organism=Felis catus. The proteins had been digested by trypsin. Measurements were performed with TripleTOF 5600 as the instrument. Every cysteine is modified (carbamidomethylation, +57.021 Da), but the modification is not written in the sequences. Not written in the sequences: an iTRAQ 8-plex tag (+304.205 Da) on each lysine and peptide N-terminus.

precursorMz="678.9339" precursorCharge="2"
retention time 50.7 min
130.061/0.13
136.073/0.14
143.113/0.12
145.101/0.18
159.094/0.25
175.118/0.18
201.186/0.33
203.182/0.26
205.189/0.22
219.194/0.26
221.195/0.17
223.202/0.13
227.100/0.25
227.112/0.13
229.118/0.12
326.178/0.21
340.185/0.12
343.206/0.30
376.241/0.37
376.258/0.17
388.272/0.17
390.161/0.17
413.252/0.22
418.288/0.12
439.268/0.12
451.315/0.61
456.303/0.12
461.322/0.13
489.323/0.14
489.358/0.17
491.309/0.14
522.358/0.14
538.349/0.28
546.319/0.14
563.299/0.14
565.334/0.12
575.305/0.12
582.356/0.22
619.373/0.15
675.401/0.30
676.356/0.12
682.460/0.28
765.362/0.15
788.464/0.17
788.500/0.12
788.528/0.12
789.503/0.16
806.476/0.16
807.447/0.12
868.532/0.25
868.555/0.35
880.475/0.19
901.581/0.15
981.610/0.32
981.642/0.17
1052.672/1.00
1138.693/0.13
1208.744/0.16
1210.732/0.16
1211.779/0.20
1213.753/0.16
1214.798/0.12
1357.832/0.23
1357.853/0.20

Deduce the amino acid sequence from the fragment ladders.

Since the precursor at m/z 678.9339 has charge 2+, its neutral mass is 1355.853 Da.

y series, read from the C-terminus, beginning at water plus a proton (19.018):
y1 175.118: +156.100 = R
y3 343.206: +168.088 = a gap consistent with A + P
y 682.460: +339.254 = a stretch of undetermined residues
y 868.532: +186.072 = W
y 981.610: +113.078 = L/I
Taking the last y ion from MH+ leaves 375.25 = A with the terminal +304.21

b ions, from the N-terminus, starting at a proton (1.007):
b1 376.241: +375.234 = A with the terminal +304.21
b2 489.323: +113.082 = L/I
b3 675.401: +186.078 = W
b4 788.500: +113.099 = L/I
b5 901.581: +113.081 = L/I

Between the cleavages of b 901.581 and y 343.206, by the precursor mass: 113.08 = L/I

That gives ALWLLL<gap 168.088>R; these steps do not settle the rest. Leu and Ile weigh the same, so both are written L.

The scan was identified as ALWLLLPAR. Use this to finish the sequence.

The gap of 168.088 is PA, calculated 168.090.
The peptide's calculated mass is 1355.860 Da.

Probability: 99%
Annotated peaks:
175.118,y1
343.206,y3
682.460,y6
868.532,y7
981.610,y8
491.309,y8^2
376.241,b1
489.323,b2
675.401,b3
788.500,b4
901.581,b5
326.178,y3-NH3
439.268,y4-NH3
413.252,int. LWL
159.094,imm(W)